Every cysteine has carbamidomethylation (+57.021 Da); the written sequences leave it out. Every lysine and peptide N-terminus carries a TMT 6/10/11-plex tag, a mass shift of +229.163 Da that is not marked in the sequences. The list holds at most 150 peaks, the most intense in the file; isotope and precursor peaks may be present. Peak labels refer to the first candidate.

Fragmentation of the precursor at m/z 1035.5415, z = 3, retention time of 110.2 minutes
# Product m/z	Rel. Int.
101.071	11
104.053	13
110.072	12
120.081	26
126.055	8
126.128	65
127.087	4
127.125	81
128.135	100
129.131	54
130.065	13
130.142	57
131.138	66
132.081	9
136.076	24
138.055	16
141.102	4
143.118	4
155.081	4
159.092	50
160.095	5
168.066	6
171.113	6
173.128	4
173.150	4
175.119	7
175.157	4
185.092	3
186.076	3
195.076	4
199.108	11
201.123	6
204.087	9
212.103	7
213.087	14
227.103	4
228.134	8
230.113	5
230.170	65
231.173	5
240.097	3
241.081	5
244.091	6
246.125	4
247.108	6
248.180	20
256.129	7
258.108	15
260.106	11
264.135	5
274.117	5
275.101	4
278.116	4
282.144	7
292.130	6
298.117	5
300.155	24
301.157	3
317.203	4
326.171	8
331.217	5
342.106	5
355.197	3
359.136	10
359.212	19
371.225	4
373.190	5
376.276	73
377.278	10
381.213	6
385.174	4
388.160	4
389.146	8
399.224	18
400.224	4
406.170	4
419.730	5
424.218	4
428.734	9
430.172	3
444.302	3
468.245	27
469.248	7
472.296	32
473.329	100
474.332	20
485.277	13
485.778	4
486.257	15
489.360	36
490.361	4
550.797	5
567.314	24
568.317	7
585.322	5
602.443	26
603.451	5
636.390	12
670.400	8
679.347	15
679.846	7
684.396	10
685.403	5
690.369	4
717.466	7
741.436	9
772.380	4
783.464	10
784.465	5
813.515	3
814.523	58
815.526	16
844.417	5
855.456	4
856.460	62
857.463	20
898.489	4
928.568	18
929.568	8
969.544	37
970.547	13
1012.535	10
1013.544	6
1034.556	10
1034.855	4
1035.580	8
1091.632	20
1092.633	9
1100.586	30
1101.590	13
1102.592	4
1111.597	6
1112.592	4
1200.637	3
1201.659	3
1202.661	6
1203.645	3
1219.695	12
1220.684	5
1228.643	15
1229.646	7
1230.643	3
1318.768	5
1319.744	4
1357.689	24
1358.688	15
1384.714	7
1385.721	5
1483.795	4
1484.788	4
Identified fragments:
immonium Q: 101.071
immonium M: 104.053
tag reporter: 126.128
tag reporter: 127.125
tag reporter: 128.135
tag reporter: 129.131
tag reporter: 130.142
tag reporter: 131.138
immonium Y: 136.076
int(AV-CO): 143.118
immonium W: 159.092
immonium W isotope: 160.095
int(AV): 171.113
int(PD-CO): 185.092
int(PT): 199.108
int(NP): 212.103
int(PD): 213.087
int(VQ): 228.134
int(QE-CO): 230.113
tag ion: 230.170
tag ion isotope: 231.173
int(QE-H2O): 240.097
int(GDA): 244.091
int(QE): 258.108
int(MQ): 260.106
int(QY-CO): 264.135
int(YN): 278.116
int(QY): 292.130
int(ADL): 300.155
int(ADL) isotope: 301.157
int(PDI): 326.171
a1: 331.217
int(WGD): 359.136
b1: 359.212
int(LMQ): 373.190
y1: 376.276
y1 isotope: 377.278
int(PTAD): 385.174
int(MQE): 389.146
int(QYN): 406.170
int(WGDA): 430.172
a2: 444.302
b2: 472.296
y2: 489.360
y2 isotope: 490.361
y3: 602.443
y3 isotope: 603.451
b4: 670.400
y4: 717.466
b5: 741.436
y5: 814.523
y5 isotope: 815.526
b6: 856.460
b6 isotope: 857.463
y6: 928.568
y6 isotope: 929.568
b7: 969.544
b7 isotope: 970.547
y7: 1091.632
y7 isotope: 1092.633
b8: 1100.586
b8 isotope: 1101.590
b8 2nd isotope: 1102.592
y8-NH3: 1202.661
y8: 1219.695
b9: 1228.643
b9 isotope: 1229.646
b9 2nd isotope: 1230.643
y9: 1318.768
b10: 1357.689
b10 isotope: 1358.688
Putative IDs:
* ELPTADLMQEWGDAVQYNPDIIK, 99%
PTMs: only the fixed ones
Chemical formula: C134[13C]8H220N30[15N]2O43S
Calculated monoisotopic mass: 3103.5942 Da
Bonds covered: 18 of 22
Protein match: Complement component C8 beta chain (C8B, F1N102)
Residues: 442-464

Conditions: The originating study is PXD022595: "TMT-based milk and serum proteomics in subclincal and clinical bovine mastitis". Sampled organism(s): Bos taurus. Sample conditions: material: serum. The digest was prepared with trypsin. The instrument used was Q Exactive.